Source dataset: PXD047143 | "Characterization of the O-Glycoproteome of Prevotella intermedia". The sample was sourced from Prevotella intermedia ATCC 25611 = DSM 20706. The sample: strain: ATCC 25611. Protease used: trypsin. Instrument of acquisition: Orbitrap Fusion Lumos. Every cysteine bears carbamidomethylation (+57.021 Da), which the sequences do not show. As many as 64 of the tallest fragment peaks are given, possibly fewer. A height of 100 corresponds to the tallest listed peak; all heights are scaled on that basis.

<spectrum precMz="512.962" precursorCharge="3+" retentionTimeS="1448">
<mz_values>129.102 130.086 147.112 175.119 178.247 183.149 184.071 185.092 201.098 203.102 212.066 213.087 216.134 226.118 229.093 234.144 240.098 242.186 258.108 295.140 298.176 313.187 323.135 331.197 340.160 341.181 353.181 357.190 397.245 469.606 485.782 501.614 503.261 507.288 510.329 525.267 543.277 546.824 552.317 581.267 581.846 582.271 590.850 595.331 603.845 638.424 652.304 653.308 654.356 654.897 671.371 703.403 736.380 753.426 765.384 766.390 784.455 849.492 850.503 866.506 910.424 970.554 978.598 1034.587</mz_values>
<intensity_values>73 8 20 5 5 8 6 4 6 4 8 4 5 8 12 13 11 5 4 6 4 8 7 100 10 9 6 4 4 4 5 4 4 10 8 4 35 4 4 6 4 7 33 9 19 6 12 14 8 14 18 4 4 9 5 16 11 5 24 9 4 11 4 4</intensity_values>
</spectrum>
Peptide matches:
#1 NNKPLSVIKPDPSK (confidence 99%)
Chemical formula: C68H117N19O21; Monoisotopic mass: 1535.8671 Da; Matched intensity: 72%; Cleavages seen: 10 of 13; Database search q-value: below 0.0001; Residues whose order the peaks leave open: P4-L5, P10-D11
Identified fragments:
y3: 331.197
y1-H2O: 129.102
y5: 543.277
y11++: 590.850
y1: 147.112
b11++: 603.845
y6: 671.371
y12++: 654.897
y2: 234.144
b2: 229.093
y9: 970.554
y7: 784.455
b3-NH3: 340.160
precursor-NH3+++: 507.288
b8: 866.506
b7: 753.426
int KPD: 341.181
b11-NH3++: 595.331
int PLSVI: 510.329
y1-NH3: 130.086
b6: 654.356
b2-NH3: 212.066
y3-H2O: 313.187
a2: 201.098
int PLSVIK: 638.424
y2-H2O: 216.134
y9++: 485.782
int IK: 242.186
int PS: 185.092
int PD: 213.087
int PLS: 298.176
b3: 357.190
y13-NH3++: 703.403
int PLSV: 397.245
y11-H2O++: 581.846
y5-H2O: 525.267